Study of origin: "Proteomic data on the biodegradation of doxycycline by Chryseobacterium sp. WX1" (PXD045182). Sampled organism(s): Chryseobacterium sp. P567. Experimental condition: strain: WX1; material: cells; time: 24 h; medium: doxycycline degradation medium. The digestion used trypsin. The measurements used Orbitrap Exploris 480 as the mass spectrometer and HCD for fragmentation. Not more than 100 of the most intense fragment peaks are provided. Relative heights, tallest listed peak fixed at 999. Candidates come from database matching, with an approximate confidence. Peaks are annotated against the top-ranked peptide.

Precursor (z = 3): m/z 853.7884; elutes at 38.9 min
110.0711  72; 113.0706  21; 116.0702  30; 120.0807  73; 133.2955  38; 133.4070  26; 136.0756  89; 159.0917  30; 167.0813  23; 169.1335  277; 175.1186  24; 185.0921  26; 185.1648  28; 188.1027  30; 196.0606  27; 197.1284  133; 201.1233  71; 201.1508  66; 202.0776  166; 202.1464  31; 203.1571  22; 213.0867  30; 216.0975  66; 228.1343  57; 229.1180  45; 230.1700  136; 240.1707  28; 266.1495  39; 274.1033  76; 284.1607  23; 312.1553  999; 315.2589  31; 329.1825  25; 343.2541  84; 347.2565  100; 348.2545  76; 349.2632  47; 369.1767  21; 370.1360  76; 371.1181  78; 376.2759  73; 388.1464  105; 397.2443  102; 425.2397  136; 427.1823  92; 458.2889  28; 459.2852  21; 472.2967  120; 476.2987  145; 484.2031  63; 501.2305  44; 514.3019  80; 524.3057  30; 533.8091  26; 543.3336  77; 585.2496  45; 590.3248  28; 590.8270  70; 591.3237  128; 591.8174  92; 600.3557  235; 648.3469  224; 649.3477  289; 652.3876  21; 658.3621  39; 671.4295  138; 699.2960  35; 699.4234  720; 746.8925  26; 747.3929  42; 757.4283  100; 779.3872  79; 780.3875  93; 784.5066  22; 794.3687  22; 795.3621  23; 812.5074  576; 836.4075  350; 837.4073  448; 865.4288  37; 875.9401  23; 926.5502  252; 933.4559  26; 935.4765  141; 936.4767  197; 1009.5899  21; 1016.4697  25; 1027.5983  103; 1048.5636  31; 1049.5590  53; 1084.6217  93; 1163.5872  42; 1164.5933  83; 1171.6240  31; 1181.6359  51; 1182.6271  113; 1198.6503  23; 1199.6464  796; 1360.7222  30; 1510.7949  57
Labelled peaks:
| m/z | ion |
|---|---|
| 376.2759 | y(1) +K[+229.1629] |
| 865.4288 | y(6) |
| 1049.5590 | y(8) +IA |
| 343.2541 | b(1) +[+229.1629]-I |
| 472.2967 | b(2) +E |
| 543.3336 | b(3) +A |
| 600.3557 | b(4) +G |
| 699.4234 | b(5) +V |
| 812.5074 | b(6) +I |
| 926.5502 | b(7) +N |
| 1027.5983 | b(8) +T |
| 1084.6217 | b(9) +G |
| 1199.6464 | b(10) +D |
| 1510.7949 | b(13) +PVD |
| 1009.5899 | b(8)-H2O |
| 1181.6359 | b(10)-H2O |
| 1182.6271 | b(10)-NH3 |
| 315.2589 | a(1) |
| 671.4295 | a(5) |
| 228.1343 | int(AGV) |
| 274.1033 | int(TGD) |
| 312.1553 | int(DPV) |
| 329.1825 | int(INT) |
| 369.1767 | int(GDPV) |
| 388.1464 | int(NTGD) |
| 425.2397 | int(PVDI) |
| 427.1823 | int(DPVD) |
| 230.1700 | whole tag |
Likeliest peptide: [+229.1629]-IEAGVINTGDPVDIAGMGDEK[+229.1629] (75%)
Observed mass: 2558.343 Da